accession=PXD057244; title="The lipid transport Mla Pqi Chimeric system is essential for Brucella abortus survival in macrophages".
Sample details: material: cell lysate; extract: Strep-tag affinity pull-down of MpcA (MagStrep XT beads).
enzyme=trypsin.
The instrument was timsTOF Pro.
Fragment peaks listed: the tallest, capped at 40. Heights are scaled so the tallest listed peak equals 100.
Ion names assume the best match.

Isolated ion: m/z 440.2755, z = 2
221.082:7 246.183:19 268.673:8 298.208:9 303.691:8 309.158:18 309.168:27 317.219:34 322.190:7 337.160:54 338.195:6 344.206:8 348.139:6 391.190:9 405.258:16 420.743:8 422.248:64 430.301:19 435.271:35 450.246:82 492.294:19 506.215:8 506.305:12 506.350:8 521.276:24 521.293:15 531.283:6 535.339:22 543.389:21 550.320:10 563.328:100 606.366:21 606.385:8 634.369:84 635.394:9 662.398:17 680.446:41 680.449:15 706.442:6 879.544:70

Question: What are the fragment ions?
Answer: 246.183 y2 +VK; 317.219 y3 +A; 430.301 y4 +I; 543.389 y5 +I; 680.446 y6 +H; 337.160 b4; 450.246 b5 +I; 563.328 b6 +I; 634.369 b7 +A; 309.168 a4; 422.248 a5; 535.339 a6; 879.544 precursor; 322.190 int(AHI); 435.271 int(AHII)

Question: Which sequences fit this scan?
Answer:
1) AGAHIIAVK 99%

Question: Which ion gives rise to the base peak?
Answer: For m/z 563.328, the assignment is b6: the first 6 residues (AGAHII), charge 1+.

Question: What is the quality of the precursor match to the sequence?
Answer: Theory gives m/z 440.2742; the error is then +3.0 ppm.

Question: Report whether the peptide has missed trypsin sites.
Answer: It has none.